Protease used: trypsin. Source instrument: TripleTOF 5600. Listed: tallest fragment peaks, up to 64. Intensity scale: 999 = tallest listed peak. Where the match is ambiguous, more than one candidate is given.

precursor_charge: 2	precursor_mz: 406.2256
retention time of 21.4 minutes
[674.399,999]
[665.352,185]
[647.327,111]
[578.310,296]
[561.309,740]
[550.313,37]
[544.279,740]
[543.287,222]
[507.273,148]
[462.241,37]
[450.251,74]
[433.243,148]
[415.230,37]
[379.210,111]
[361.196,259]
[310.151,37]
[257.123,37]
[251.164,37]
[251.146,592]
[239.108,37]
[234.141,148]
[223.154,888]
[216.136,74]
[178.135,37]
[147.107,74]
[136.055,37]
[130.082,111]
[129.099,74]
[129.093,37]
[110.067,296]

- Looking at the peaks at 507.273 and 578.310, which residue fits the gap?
  The gap comes to 71.037. The residue that fits is alanine (A), residue mass 71.037.

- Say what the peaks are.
  y7 674.399
a2 223.154
y6-NH3 544.279
y6 561.309
b2 251.146
b6 578.310
b3-H2O 361.196
y6-H2O 543.287
b7 665.352
y2 234.141
y5 433.243
b5 507.273
b3 379.210
b7-H2O 647.327
y2-H2O 216.136
b4 450.251
y5-H2O 415.230
a6 550.313

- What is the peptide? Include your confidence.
  HIQAGASK (confident, 99%)

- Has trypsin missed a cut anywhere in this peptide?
  Missed cleavages: none.

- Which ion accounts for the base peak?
  For m/z 674.399, the assignment is y7: the last 7 residues (IQAGASK), charge 1+.

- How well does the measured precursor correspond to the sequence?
  Calculated m/z: 406.2247; error: +2.3 ppm.